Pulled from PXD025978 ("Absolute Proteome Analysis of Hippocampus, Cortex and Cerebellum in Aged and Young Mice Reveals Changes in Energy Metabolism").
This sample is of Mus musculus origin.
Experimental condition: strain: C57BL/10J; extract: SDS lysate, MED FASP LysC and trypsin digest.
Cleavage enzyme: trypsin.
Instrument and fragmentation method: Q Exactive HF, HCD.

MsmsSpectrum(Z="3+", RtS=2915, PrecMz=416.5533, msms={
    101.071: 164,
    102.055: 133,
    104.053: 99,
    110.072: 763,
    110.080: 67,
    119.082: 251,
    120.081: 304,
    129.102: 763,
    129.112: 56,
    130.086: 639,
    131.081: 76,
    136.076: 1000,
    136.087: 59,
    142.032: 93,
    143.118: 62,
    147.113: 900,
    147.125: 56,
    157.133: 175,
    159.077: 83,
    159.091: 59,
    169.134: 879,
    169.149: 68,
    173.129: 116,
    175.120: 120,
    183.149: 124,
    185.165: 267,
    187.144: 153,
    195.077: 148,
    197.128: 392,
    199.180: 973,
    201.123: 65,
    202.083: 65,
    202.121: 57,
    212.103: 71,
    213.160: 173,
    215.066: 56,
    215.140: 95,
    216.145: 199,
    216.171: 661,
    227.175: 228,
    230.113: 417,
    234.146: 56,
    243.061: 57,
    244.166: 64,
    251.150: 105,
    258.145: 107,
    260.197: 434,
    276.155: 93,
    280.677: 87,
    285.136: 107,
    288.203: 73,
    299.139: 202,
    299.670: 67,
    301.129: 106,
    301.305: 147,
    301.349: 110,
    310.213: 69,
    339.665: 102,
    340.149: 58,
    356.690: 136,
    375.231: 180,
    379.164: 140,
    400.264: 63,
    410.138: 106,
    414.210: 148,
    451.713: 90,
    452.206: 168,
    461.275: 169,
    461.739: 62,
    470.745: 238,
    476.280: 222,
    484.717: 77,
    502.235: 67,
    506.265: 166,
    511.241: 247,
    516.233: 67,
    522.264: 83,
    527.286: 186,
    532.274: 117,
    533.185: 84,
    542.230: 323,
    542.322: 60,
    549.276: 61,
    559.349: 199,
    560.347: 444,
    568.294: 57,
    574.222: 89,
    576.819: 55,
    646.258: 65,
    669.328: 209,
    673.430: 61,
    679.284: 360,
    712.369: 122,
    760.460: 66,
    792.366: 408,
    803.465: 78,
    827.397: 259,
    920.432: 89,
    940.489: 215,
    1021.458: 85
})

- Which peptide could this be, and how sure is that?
  LLTQLHYCEK 99%

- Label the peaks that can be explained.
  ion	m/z
Q immonium	101.071
E immonium	102.055
H immonium	110.072
y1-18	129.102
y1-17	130.086
Y immonium	136.076
y1	147.113
a2	199.180
b2	227.175
y2-18	258.145
y2	276.155
b3-18	310.213
y5^2+	340.149
y3	379.164
y7-18^2+	451.713
y7-17^2+	452.206
y8-18^2+	502.235
y8^2+	511.241
y4	542.230
y5	679.284
y6	792.366
y7	920.432
y8	1021.458

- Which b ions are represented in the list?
  b2.

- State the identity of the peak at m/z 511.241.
  The annotation at m/z 511.241 is y8^2+, which stands for the last 8 residues (TQLHYCEK), charge 2+.